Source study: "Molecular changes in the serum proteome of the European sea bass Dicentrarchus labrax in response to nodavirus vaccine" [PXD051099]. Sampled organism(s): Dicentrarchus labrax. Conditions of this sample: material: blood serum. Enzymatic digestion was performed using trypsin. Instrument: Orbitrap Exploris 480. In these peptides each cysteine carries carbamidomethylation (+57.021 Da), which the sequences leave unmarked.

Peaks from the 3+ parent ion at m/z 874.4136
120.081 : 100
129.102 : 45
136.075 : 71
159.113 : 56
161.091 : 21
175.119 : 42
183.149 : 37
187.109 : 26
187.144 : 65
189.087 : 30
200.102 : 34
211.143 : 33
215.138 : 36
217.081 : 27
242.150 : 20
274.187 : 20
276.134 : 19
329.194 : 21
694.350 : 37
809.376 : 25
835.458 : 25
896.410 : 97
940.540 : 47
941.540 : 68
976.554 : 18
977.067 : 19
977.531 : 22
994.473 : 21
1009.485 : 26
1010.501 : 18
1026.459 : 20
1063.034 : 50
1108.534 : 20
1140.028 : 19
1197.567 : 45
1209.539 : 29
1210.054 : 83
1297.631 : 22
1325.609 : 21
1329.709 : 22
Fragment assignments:
  120.081 imm F
  175.119 y1
  187.144 a2
  215.138 b2
  694.350 y6
  809.376 y7
  896.410 y8
  1009.485 y9
  1026.459 y19^2
  1140.028 y22^2
  1197.567 y11
  1325.609 b13
What it could be:
1. TLQGAVSPM[+15.9949]TDSVVSTISDATAEFR + a sodium ion in place of a proton (+21.982 Da) (site open) 0.40
2. anything else 0.60
Neutral mass: 2620.219 Da